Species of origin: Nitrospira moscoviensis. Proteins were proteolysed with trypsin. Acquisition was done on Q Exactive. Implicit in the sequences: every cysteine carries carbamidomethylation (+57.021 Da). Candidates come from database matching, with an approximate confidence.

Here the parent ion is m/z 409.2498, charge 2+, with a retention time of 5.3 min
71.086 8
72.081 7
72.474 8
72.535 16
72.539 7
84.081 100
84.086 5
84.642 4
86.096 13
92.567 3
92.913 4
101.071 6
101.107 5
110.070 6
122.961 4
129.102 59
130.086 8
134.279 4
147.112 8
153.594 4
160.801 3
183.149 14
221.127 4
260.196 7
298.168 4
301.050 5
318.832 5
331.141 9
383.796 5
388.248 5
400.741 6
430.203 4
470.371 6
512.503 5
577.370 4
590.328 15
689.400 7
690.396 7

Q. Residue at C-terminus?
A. Lysine [K].

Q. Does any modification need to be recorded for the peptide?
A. No modification to report.

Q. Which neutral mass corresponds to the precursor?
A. Result 816.485 Da; calc: (m/z − 1.00728) × 2.

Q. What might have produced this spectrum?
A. KVMAQLK
Confidence: high, 99%

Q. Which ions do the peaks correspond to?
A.
| m/z | ion |
|---|---|
| 147.112 | y(1) |
| 260.196 | y(2) |
| 590.328 | y(5) |
| 689.400 | y(6) |
| 129.102 | y(1)-H2O |
| 130.086 | y(1)-NH3 |
| 101.107 | a(1) |
| 400.741 | p-NH3^2 |
| 331.141 | int MAQ |
| 72.081 | imm V |
| 84.081 | imm K-NH3 |
| 86.096 | imm L/I |
| 101.071 | imm Q |

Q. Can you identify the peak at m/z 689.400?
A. m/z 689.400 is identified as y(6), representing the last 6 residues (VMAQLK), charge 1+.

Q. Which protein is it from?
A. Alanine--tRNA ligase (alaS, A0A0K2GD80), residues 735 to 741.